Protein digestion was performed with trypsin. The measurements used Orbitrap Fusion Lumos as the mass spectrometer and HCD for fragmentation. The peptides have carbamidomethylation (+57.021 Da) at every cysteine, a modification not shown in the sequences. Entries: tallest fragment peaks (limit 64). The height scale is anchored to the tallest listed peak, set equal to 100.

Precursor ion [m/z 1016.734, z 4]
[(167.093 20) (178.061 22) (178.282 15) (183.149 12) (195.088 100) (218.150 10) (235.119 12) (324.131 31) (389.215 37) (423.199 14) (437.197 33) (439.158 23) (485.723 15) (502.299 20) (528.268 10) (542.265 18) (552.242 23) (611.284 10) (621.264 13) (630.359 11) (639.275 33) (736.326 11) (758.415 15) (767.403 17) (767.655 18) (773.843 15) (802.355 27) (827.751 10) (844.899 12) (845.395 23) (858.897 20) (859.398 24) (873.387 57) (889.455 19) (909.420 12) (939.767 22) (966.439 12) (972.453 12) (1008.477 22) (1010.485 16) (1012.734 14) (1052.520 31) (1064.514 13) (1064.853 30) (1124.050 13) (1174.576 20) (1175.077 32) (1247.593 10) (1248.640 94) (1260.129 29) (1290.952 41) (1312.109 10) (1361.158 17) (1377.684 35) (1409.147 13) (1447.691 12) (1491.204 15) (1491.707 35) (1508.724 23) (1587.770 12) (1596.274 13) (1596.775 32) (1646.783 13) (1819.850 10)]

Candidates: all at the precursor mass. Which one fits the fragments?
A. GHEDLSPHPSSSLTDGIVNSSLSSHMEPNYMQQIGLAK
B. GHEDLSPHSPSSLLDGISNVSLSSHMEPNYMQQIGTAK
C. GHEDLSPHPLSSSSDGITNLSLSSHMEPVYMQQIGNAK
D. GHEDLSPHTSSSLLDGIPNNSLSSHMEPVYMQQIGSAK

Result: C, GHEDLSPHPLSSSSDGITNLSLSSHMEPVYMQQIGNAK.

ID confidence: 99%
Matched peaks:
218.15	y2+
389.22	y4+
502.30	y5+
630.36	y6+
758.42	y7+
889.46	y8+
1052.52	y9+
1248.64	y11+
1377.68	y12+
1508.72	y13+
1819.85	y16+
1010.49	y18++
1124.05	y20++
1174.58	y21++
1447.69	y27++
1491.20	y28++
1596.27	y30++
1064.51	y30+++
1247.59	y35+++
195.09	b2+
324.13	b3+
439.16	b4+
552.24	b5+
639.28	b6+
736.33	b7+
873.39	b8+
437.20	b8++
485.72	b9++
542.27	b10++
773.84	b15++
802.36	b16++
858.90	b17++
909.42	b18++
966.44	b19++
1491.71	y13-NH3+
1587.77	y30-NH3++
621.26	b6-H2O+
167.09	a2+
845.40	a8+
235.12	int. PH
859.40	b17++ 13C
1064.85	y30+++ 13C
1175.08	y21++ 13C
1596.78	y30++ 13C